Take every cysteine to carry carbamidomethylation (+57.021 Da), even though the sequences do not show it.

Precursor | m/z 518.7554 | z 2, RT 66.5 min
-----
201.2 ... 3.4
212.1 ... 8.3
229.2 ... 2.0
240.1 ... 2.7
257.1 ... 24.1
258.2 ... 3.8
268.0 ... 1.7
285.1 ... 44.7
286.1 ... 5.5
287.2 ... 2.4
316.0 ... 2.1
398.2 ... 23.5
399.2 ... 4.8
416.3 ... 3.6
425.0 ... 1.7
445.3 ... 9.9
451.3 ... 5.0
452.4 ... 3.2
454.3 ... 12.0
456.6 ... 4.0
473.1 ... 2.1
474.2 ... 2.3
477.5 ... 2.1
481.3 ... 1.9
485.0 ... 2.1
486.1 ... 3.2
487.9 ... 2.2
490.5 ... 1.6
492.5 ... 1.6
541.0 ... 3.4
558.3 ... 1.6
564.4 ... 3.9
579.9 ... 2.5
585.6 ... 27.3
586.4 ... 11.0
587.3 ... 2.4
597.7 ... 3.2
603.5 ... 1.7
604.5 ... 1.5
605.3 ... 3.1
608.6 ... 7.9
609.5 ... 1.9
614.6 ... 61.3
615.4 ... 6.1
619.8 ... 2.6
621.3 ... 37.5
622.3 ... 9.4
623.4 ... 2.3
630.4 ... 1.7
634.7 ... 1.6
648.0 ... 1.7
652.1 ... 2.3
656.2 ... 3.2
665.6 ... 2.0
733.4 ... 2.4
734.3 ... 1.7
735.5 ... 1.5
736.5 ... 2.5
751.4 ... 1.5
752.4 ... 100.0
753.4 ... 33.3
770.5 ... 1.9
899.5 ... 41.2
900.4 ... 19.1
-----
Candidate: HFMGLFRE
P(correct): 0.99
Modifications: none | Matched intensity: 63% | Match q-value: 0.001
Assignments:
| m/z | ion |
|---|---|
| 752.4 | y6 |
| 285.1 | b2 |
| 899.5 | y7 |
| 621.3 | y5 |
| 753.4 | y6 isotope |
| 257.1 | a2 |
| 398.2 | b3-H2O |
| 900.4 | y7 isotope |
| 586.4 | b5 |
| 445.3 | b7(2+) |
| 622.3 | y5 isotope |
| 451.3 | y3 |
| 564.4 | y4 |
| 416.3 | b3 |
| 733.4 | b6 |
| 587.3 | b5 isotope |
| 473.1 | b4 |

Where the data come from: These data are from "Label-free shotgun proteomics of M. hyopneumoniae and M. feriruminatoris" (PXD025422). The study's record names Mesomycoplasma hyopneumoniae 232 and Mycoplasma feriruminatoris. The sample: strain: 232; material: cells; medium: Hayflick medium without glucose with 0.5% sodium pyruvate; time: 48 h growth. The peptides come from proteins digested with trypsin. Instrument used: LTQ Orbitrap Velos. Fragmentation used: CID. Fragment tolerance: 0.5 m/z.